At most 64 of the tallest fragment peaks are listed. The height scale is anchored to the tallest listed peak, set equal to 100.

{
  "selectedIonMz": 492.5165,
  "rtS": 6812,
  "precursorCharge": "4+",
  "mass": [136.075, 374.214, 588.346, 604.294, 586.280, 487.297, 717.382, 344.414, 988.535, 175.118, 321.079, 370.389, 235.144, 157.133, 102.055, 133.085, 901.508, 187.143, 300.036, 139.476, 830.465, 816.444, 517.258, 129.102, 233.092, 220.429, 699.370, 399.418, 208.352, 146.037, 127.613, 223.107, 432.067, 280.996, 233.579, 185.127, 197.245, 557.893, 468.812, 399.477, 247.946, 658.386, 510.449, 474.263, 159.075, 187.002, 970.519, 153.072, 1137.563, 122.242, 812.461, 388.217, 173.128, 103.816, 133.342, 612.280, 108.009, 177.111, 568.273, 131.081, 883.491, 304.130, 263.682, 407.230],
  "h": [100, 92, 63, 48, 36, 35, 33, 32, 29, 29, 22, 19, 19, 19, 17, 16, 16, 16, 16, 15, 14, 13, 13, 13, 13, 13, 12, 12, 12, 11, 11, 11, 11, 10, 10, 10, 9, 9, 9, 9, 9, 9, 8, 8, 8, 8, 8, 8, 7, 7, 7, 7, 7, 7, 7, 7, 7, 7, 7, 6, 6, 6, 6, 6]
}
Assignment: KSTAESIVYSALETLAQR (high, 99%)
Mods: none; Formula: C85H143N23O30; Monoisotopic mass: 1966.0371 Da; Error: -0.1 ppm; Matched intensity: 59%; Backbone bonds with an ion: 12 of 17; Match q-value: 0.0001; Protein: Small ribosomal subunit protein uS7 (rpsG, P66607)
Marked peaks: imm E (102.055), internal-SA-CO (131.081), imm Y (136.075), internal-AL-CO (157.133), internal-SA (159.075), y1 (175.118), internal-AL (185.127), y3 (374.214), b4 (388.217), y7-NH3 2+ (407.230), y4 (487.297), b5 (517.258), b6-H2O (586.280), y5 (588.346), b6 (604.294), b7-H2O (699.370), b7 (717.382), y7-H2O (812.461), b8 (816.444), y7 (830.465), y8-H2O (883.491), y8 (901.508), y9-H2O (970.519), y9 (988.535), b11 (1137.563)

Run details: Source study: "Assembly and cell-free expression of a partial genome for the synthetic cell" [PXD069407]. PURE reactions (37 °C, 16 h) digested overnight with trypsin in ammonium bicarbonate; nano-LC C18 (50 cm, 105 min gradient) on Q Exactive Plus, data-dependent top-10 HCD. Conditions of this sample: material: cell-free expression reaction (PURE system); time: 16 h at 37 °C; extract: tryptic digest. The proteins underwent trypsin digestion.